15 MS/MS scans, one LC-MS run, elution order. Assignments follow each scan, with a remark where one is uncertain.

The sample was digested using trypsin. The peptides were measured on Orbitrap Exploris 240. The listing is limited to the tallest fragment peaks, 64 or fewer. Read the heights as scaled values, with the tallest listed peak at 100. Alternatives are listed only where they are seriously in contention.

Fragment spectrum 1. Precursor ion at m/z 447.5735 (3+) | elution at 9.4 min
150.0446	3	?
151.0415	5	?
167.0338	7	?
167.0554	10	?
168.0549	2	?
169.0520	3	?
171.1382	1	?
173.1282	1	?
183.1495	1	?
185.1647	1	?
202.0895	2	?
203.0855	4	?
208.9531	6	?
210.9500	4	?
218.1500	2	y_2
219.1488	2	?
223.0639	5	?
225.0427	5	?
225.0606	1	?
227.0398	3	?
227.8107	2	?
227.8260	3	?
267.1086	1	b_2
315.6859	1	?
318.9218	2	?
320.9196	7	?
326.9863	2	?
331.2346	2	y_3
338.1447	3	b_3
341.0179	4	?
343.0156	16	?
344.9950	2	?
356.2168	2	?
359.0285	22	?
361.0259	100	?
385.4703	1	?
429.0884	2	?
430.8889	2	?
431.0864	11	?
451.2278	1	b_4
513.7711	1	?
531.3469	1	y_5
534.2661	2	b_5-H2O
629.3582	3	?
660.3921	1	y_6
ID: EHAITEESLLAK (prob. 0.90)
Chemical formula: C58H97N15O21 | Observed mass: 1339.699 Da

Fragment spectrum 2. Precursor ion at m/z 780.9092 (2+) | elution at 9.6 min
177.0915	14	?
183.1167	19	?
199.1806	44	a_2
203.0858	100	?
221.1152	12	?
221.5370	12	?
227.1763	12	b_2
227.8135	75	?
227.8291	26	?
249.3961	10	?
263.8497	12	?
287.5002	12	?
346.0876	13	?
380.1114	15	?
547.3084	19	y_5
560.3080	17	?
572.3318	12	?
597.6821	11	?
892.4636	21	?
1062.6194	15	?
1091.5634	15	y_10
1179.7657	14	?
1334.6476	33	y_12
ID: LIDQSSQEIVETAK (prob. 0.60); alternatively something else (prob. 0.40)
Observed mass: 1559.804 Da

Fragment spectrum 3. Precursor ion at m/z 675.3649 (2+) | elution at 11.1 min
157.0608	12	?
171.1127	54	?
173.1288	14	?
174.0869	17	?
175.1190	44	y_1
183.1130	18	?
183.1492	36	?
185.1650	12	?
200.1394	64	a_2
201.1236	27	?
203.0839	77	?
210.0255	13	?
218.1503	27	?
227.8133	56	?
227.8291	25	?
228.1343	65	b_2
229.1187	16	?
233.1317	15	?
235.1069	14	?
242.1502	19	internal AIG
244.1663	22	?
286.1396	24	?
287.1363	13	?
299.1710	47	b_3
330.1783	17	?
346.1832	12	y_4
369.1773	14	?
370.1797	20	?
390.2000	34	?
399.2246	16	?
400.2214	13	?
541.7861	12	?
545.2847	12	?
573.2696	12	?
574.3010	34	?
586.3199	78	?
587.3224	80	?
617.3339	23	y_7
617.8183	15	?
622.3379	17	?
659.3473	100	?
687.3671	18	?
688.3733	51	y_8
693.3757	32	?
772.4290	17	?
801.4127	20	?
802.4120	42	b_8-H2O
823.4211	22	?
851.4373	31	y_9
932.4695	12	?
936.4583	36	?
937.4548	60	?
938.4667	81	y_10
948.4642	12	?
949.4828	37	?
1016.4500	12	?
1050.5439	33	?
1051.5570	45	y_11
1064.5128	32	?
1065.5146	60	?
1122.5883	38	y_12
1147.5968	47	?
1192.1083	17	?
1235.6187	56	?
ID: NLALSYASAIGGGR (prob. 0.99)
Chemical formula: C58H96N18O19 | Species: Campylobacter jejuni | Observed mass: 1348.715 Da
Likely interfering peptide: IGLDFNTPVGDAK (2+), giving b_2 171.1127, y_2 218.1503, y_4 390.2000, b_4 399.2246, y_6 586.3199, y_7 687.3671, y_8 801.4127

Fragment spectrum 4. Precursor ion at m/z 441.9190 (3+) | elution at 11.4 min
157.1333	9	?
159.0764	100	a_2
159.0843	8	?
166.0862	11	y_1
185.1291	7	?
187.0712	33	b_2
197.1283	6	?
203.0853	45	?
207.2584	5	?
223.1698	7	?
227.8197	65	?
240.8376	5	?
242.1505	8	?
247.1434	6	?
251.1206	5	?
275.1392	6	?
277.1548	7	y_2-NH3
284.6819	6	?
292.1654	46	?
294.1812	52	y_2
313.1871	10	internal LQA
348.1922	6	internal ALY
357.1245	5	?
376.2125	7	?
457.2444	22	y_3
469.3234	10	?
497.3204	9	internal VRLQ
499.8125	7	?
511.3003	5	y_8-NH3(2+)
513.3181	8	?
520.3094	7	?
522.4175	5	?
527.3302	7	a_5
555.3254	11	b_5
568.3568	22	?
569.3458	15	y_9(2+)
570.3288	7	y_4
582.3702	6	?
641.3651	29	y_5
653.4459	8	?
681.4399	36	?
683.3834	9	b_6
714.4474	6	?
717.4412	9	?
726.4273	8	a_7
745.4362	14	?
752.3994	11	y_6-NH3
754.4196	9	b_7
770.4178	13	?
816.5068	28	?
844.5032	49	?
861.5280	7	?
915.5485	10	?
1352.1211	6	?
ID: DAVRLQALYKF (prob. 0.99)
Chemical formula: C62H98N16O16 | Observed mass: 1322.735 Da

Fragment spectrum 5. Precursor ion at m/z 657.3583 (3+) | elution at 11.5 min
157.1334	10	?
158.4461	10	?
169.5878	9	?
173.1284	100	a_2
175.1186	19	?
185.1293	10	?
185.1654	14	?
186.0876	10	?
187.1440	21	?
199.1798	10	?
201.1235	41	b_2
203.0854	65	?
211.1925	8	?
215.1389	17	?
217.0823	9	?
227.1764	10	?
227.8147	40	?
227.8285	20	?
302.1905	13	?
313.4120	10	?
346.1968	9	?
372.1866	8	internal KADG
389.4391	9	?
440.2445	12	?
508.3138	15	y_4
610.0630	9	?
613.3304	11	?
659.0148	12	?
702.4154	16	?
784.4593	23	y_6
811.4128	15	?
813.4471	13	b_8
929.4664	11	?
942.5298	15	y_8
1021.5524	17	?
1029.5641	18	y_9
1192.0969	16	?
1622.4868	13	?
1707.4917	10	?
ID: SILKADGQQSSAYLTFLK (prob. 0.90)
Chemical formula: C89H144N22O28 | Observed mass: 1969.053 Da

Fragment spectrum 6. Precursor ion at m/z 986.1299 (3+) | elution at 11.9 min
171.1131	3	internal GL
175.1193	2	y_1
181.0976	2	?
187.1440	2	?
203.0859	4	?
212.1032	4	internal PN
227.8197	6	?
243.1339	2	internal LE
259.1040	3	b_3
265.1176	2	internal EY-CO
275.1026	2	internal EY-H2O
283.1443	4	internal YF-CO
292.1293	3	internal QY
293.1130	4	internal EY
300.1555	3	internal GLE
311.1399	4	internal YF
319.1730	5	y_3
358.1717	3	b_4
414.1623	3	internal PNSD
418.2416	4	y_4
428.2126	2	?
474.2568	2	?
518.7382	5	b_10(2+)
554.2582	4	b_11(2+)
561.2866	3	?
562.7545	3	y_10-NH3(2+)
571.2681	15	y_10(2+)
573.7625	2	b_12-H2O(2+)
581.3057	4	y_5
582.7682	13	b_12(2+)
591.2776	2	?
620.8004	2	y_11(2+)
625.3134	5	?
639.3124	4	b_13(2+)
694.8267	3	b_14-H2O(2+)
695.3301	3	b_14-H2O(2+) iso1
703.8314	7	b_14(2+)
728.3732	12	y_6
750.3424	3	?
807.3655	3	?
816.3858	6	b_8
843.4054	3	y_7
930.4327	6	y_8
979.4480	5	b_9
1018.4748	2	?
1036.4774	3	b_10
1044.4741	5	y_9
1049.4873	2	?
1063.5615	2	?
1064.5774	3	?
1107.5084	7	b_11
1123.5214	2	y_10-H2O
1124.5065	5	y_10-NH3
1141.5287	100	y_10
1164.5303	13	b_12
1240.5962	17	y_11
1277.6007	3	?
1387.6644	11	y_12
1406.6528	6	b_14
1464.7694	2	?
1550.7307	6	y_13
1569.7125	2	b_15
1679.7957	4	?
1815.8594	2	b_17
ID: NSGVKDSQYGAGLEYFVPNSDFYVSGR (prob. 0.99)
Chemical formula: C132H190N34O44 | Observed mass: 2955.368 Da

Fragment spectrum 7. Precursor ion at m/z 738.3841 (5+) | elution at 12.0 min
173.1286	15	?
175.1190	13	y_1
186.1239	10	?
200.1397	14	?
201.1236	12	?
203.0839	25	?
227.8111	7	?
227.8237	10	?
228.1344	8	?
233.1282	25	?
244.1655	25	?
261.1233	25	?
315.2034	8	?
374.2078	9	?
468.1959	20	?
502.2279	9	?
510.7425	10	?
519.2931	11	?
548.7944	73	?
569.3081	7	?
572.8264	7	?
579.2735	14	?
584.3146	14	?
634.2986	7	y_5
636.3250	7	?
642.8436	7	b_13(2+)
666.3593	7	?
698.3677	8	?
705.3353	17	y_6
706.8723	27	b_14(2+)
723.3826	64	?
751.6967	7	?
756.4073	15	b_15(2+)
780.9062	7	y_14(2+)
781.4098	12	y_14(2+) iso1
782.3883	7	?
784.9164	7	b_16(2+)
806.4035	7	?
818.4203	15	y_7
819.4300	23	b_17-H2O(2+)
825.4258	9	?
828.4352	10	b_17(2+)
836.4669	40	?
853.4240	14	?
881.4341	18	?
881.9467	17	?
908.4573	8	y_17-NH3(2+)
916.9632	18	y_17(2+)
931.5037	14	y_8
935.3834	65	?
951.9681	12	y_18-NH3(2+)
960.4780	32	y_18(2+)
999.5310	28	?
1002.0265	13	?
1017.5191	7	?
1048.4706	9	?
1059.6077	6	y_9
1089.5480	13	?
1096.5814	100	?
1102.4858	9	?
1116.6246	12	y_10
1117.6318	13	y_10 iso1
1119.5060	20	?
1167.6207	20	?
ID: ATAKPASDTKAIEQVGSISANSDETVGKLIAQAMER (prob. 0.90)
Chemical formula: C154H263N45O57S | Observed mass: 3686.884 Da

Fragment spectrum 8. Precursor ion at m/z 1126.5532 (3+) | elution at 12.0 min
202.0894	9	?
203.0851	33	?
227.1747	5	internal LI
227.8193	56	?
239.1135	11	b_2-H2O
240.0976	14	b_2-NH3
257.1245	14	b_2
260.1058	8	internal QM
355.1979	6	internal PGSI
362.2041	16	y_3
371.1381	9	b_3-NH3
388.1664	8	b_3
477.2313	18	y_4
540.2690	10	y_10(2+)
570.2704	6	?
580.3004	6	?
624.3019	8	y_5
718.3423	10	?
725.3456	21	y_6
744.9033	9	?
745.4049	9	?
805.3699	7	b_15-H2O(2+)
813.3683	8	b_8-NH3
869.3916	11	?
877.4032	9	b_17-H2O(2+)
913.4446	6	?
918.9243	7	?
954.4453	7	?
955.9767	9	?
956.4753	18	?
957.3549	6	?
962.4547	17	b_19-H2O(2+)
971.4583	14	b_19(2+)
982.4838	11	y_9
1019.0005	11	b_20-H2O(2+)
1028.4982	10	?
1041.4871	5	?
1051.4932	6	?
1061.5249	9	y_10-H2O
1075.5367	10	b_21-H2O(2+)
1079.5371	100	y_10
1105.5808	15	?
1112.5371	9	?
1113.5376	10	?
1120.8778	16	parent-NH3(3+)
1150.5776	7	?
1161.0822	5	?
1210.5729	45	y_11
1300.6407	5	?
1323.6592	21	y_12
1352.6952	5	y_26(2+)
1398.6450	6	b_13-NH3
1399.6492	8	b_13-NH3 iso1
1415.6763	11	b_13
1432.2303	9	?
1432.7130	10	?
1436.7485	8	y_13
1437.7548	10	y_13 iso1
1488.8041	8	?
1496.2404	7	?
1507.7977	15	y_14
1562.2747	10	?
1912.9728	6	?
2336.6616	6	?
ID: QQMQGTGVEVSRNPDGSVALIMPGSITFDTNK (prob. 0.90)
Chemical formula: C142H233N41O50S2 | Observed mass: 3376.638 Da

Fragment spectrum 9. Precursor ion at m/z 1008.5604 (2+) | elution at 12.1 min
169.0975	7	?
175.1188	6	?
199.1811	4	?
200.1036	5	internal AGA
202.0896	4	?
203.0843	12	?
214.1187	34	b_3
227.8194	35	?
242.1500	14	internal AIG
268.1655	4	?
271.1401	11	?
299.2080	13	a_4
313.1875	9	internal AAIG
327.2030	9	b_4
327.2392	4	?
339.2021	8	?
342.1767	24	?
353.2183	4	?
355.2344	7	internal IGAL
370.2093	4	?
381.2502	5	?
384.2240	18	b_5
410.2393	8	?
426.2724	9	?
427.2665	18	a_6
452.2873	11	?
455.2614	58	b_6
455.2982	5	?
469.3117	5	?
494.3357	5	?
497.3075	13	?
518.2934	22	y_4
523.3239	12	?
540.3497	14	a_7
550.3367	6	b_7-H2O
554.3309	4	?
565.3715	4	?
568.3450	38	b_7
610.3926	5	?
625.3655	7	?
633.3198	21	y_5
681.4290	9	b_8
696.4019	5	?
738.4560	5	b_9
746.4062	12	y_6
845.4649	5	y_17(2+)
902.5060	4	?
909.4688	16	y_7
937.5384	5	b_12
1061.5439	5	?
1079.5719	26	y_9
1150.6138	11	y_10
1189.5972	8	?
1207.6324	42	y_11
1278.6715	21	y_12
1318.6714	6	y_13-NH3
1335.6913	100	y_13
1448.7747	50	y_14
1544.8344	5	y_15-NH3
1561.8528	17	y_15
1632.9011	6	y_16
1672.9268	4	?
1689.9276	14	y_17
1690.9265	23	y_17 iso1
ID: AAAIGALLGAGAGLYLDNKEK (prob. 0.99)
Chemical formula: C90H150N24O28 | Observed mass: 2015.106 Da

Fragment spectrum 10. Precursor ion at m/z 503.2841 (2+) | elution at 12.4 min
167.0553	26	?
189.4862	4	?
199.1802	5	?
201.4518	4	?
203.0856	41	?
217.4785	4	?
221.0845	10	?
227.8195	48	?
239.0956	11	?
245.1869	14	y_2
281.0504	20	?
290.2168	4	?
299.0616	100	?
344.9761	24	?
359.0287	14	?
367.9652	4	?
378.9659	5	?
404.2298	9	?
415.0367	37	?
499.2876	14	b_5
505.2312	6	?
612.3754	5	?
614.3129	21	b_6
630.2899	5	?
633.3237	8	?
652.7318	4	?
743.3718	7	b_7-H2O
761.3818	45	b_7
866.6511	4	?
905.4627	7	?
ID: GAKLEDFLI (prob. 0.90)
Chemical formula: C47H76N10O14 | Observed mass: 1004.554 Da

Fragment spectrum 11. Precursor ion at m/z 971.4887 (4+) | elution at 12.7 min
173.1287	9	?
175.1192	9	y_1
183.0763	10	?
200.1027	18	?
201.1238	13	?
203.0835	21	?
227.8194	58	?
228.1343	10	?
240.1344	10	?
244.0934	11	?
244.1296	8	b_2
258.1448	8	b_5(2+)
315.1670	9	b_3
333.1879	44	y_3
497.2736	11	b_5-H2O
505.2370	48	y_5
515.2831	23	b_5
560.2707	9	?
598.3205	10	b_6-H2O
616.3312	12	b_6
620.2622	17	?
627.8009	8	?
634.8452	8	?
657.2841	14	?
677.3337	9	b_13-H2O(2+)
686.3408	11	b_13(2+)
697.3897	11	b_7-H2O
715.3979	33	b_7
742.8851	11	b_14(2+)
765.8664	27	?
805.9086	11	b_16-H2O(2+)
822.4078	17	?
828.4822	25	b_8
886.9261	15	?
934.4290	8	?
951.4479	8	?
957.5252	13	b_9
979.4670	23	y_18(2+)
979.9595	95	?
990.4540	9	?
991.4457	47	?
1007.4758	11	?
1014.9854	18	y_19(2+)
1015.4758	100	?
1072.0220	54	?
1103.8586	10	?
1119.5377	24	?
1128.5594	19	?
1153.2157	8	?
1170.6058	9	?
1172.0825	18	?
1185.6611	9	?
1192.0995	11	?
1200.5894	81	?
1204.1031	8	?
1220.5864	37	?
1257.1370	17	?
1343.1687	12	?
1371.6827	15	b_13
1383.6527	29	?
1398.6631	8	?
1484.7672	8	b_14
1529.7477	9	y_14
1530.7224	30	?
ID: DKATVTVIEDQGNLGSLLAGEEIFYTNGSKLNGDTGR (prob. 0.90)
Chemical formula: C166H268N46O61 | Species: Campylobacter jejuni | Observed mass: 3881.926 Da

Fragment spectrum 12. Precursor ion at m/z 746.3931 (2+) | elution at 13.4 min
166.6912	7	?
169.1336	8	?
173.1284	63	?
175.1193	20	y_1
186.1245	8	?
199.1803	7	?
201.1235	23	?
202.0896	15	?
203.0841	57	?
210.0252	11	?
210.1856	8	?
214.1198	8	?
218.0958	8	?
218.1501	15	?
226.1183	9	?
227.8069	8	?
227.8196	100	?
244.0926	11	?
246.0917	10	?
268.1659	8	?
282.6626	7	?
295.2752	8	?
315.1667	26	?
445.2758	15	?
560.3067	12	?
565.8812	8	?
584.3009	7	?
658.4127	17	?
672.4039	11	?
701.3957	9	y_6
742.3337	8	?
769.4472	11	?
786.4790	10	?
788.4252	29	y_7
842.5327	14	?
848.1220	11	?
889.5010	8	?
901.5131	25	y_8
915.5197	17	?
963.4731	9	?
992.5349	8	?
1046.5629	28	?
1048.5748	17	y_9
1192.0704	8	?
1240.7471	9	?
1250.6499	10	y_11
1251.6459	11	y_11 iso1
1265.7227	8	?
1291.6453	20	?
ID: AGIDSFLSVLDAQR (prob. 0.90)
Chemical formula: C65H106N18O22 | Observed mass: 1490.772 Da

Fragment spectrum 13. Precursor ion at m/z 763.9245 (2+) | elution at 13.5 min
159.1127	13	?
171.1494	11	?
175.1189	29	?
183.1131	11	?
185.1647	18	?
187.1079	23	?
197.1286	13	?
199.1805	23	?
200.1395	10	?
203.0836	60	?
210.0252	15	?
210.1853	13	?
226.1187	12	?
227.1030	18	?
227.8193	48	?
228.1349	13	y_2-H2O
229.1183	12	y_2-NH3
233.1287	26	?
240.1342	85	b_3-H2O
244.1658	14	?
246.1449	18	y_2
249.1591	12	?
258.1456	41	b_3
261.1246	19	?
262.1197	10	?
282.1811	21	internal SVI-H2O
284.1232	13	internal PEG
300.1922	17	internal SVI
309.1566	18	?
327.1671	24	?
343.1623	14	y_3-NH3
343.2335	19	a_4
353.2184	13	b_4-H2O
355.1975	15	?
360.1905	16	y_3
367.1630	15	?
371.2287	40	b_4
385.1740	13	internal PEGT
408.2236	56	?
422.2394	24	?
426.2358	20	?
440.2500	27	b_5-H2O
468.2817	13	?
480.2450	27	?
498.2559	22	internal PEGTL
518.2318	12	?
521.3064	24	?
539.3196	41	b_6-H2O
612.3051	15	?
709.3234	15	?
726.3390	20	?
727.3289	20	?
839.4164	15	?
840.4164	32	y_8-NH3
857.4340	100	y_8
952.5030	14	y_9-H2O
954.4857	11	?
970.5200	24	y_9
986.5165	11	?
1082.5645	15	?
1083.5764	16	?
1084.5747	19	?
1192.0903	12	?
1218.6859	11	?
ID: ASVISVLPEGTLNNL (prob. 0.90)
Chemical formula: C67H115N17O23 | Observed mass: 1525.834 Da

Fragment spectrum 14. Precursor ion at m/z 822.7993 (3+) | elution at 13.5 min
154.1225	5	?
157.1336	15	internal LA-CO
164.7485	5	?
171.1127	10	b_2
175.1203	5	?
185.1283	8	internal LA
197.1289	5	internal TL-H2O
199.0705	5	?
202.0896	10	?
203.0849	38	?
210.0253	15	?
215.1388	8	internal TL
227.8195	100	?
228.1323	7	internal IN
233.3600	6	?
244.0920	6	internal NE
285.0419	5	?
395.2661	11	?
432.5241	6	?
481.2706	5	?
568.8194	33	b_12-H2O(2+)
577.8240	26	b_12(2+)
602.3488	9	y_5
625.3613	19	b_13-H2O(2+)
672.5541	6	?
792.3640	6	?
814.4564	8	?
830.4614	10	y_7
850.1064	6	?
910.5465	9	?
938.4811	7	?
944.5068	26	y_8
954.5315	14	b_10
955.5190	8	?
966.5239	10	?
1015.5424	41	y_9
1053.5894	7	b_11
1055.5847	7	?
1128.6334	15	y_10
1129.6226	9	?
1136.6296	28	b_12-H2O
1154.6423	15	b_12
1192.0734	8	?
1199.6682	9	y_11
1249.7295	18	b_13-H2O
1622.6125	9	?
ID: AVVDGLKGDVVTLALANDINEIVK (prob. 0.90)
Chemical formula: C109H188N28O36 | Observed mass: 2465.376 Da

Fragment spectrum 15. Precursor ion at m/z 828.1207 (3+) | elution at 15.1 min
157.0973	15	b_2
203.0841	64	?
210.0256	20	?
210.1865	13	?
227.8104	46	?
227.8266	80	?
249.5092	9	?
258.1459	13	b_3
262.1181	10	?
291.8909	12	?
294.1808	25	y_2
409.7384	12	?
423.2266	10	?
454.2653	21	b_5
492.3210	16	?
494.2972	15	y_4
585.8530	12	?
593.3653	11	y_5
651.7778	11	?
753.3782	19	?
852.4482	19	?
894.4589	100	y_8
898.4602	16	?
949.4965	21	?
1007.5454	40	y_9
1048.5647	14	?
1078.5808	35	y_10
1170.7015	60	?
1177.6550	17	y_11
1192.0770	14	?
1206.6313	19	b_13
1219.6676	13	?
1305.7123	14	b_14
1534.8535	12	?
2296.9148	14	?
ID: GVTPVPGLEVAGEVVAIGEDVSLFK (prob. 0.90)
Chemical formula: C113H184N26O36 | Observed mass: 2481.340 Da